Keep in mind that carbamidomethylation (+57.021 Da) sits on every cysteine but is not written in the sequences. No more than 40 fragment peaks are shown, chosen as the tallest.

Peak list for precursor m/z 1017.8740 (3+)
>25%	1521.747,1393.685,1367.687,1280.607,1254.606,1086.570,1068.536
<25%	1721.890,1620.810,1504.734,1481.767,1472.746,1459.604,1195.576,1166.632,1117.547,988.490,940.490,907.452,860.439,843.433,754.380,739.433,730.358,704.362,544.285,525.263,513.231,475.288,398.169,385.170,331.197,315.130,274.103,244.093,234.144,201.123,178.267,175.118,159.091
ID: GGAEPLPEGLFWLLVTGDIPTDAQVAAVSK
ID confidence: 90%
Mods: none; Elemental formula: C140H219N33O43; Backbone bonds with an ion: 9 of 29; Protein: Citrate synthase (g.23397, A0A1B6FW63); Residues: 112-141; Observed mass: 3050.600 Da; Stretches of unproven order: G1-E4, P5-L6, P7-F11, L14-V15, T16-I19, P20-V25, A26-V28, S29-K30
Assigned peaks: 159.09 immonium W, 234.14 y2, 274.10 int TGD, 315.13 b4, 385.17 int PTDA, 475.29 y5, 513.23 int PTDAQ, 525.26 b6, 1068.54 b11, 1086.57 y11, 1254.61 b12, 1367.69 b13, 1472.75 y15

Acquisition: Sample details: organism: Cuerna striata; material: spermatostyles (pooled from several males); extract: SDS-PAGE gel slice, in-gel tryptic digest; fraction: gel slice 3. Protease: trypsin. For these measurements the instrument was Orbitrap Fusion Lumos.